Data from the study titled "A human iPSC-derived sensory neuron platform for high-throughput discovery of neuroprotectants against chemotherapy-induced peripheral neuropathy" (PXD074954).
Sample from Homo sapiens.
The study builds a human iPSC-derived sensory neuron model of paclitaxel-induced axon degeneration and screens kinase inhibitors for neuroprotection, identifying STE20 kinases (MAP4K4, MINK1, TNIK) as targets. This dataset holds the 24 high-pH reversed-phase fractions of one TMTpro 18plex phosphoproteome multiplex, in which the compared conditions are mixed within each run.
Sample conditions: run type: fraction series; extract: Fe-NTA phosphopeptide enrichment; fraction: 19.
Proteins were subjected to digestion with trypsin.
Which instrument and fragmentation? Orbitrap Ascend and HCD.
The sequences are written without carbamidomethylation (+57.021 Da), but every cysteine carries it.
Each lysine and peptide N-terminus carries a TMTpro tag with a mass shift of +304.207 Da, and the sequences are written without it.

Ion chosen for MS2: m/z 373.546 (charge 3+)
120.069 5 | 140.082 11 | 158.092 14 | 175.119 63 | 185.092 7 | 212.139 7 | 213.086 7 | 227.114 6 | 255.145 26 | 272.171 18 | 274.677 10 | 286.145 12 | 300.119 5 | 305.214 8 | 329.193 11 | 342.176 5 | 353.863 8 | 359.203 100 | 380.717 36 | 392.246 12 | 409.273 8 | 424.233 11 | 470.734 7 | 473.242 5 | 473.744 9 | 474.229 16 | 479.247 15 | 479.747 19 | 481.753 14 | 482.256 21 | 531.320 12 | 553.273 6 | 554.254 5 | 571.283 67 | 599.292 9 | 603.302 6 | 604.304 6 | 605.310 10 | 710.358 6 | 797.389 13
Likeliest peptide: SRPDSPR
ID confidence: 99%
Next best: none found
PTMs: only the fixed ones
Formula: C40[13C]7H80N14[15N]2O15
Theoretical neutral mass: 1117.6165 Da
Matched intensity: 70%
From protein: Nipped-B-like protein (NIPBL, Q6KC79)
Protein positions: 888-894
Species: Homo sapiens
Annotation: 175.119 (y1) | 272.171 (y2) | 359.203 (y3) | 474.229 (y4) | 571.283 (y5) | 286.145 (y5(2+)) | 392.246 (b1) | 274.677 (b2(2+)) | 380.717 (b4(2+)) | 424.233 (b5(2+)) | 158.092 (y1-NH3) | 255.145 (y2-NH3) | 342.176 (y3-NH3) | 553.273 (y5-H2O) | 554.254 (y5-NH3) | 710.358 (y6-NH3) | 531.320 (b2-NH3) | 185.092 (int SP) | 213.086 (int PD) | 300.119 (int PDS) | 305.214 (tag ion)